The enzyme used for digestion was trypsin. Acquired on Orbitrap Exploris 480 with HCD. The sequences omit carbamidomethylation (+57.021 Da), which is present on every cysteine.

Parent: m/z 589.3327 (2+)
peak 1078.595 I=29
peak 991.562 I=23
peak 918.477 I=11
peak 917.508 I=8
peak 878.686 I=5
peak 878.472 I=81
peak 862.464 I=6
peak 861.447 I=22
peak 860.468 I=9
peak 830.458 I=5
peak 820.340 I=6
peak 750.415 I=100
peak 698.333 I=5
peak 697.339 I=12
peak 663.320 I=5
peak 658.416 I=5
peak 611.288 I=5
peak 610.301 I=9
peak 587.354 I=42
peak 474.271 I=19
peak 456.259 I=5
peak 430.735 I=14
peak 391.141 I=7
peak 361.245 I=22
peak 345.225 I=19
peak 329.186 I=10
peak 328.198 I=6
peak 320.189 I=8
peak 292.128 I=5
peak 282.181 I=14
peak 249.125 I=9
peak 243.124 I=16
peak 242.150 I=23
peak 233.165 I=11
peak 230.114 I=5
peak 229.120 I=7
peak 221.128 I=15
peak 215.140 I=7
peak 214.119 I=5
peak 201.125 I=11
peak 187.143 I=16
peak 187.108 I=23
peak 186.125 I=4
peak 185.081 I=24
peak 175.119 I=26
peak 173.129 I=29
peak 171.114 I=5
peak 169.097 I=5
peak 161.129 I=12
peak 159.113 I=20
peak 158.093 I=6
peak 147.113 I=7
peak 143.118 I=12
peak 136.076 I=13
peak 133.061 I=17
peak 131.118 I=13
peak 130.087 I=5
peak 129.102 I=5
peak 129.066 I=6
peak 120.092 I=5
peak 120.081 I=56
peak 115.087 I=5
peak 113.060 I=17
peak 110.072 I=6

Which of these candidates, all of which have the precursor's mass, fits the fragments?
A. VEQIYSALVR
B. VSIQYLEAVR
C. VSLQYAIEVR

VSIQYLEAVR, choice B.

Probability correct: 99%
Fragment assignments: imm(Y) (136.076), int. AV-28 (143.118), y1-17 (158.093), a2 (159.113), b2-18 (169.097), int. AV (171.114), int. SI-28 (173.129), y1 (175.119), b2 (187.108), int. SI (201.125), int. IQ (242.150), b3-18 (282.181), int. QY (292.128), y3-17 (328.198), y3 (345.225), y7-18^2+ (430.735), y4-18 (456.259), y4 (474.271), y5 (587.354), y6 (750.415), y7-18 (860.468), y7-17 (861.447), y7 (878.472), y8 (991.562), y9 (1078.595)